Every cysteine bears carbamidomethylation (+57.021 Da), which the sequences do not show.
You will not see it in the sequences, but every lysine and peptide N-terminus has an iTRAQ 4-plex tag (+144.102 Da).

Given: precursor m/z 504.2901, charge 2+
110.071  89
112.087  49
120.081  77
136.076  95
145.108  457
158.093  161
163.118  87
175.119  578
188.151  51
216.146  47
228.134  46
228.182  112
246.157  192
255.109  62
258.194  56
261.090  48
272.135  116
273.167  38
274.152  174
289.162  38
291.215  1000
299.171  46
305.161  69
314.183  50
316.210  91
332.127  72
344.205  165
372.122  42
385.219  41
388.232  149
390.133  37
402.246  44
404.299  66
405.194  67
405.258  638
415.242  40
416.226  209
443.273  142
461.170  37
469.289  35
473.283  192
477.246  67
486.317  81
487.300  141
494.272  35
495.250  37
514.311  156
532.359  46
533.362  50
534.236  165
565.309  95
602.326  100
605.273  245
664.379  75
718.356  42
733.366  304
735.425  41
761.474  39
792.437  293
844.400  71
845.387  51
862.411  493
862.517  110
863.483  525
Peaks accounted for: 175.12 -> y1 +R, 494.27 -> y4 +YGV, 565.31 -> y5 +A, 664.38 -> y6 +V, 792.44 -> y8 +GA, 216.15 -> b1 +A, 273.17 -> b2 +G, 344.21 -> b3 +A, 443.27 -> b4 +V, 514.31 -> b5 +A, 158.09 -> y1-NH3, 314.18 -> y3-NH3, 477.25 -> y4-NH3, 188.15 -> a1, 316.21 -> a3, 486.32 -> a5, 228.13 -> int. GAV, 299.17 -> int. GAVA, 112.09 -> imm. R-NH3, 136.08 -> imm. Y, 145.11 -> whole tag
Rank 1: AGAVAYGVR
Conf.: 0.99
Theoretical neutral mass: 1006.5682 Da
Error: -2.5 ppm
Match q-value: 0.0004
Measured neutral mass: 1006.566 Da
Peptide ends: one end was not made by the enzyme
Stretches of unproven order: Y6-V8

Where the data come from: The sample was sourced from Mus musculus. Recorded for this sample: material: sperm; itraq mix: Cmtm4 knockout and wild type. Proteins were proteolysed with trypsin. Run on Q Exactive.